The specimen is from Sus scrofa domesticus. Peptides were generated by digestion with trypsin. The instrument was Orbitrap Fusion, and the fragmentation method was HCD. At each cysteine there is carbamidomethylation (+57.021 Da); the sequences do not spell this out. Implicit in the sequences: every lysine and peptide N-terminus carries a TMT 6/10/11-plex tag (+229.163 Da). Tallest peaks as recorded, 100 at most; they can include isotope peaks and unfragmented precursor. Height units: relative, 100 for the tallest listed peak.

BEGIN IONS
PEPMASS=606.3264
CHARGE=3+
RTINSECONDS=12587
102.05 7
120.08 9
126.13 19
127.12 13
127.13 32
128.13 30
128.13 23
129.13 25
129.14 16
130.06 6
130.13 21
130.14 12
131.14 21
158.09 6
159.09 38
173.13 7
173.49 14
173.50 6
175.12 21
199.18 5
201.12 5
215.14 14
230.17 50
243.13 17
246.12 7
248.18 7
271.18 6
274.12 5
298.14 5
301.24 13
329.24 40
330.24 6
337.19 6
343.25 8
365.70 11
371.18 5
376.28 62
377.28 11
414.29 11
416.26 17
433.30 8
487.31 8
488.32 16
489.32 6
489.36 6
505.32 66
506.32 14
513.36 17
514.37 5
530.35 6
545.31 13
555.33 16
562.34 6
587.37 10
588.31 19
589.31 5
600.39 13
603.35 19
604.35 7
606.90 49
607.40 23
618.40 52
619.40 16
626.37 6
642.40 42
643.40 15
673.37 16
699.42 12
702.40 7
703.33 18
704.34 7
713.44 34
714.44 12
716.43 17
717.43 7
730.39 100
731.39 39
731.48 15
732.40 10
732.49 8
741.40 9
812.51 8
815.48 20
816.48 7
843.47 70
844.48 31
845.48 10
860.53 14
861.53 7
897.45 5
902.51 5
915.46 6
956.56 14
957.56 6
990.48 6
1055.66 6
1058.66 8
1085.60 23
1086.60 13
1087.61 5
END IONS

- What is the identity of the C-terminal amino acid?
  R = arginine.

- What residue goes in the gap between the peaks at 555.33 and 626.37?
  The observed gap, 71.04, agrees with the residue mass of alanine (A), 71.04.

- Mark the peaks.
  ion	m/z
y1	175.12
y4	488.32
y5	603.35
y6	716.43
y7	902.51
b1	329.24
b3	555.33
b4	626.37
b5	741.40
b7	915.46
y1-NH3	158.09
y2-NH3	271.18
b7-H2O	897.45
a1	301.24
imm. E	102.05
imm. W	159.09
cleaved tag	230.17
tag reporter	126.13
tag reporter	127.12
tag reporter	127.13
tag reporter	128.13
tag reporter	128.13
tag reporter	129.13
tag reporter	129.14
tag reporter	130.13
tag reporter	130.14
tag reporter	131.14
b1 13C	330.24
y4 13C	489.32
y5 13C	604.35
y6 13C	717.43

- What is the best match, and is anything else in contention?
  VPEAN(deam)SSWLDTVIR (very strong, 99%)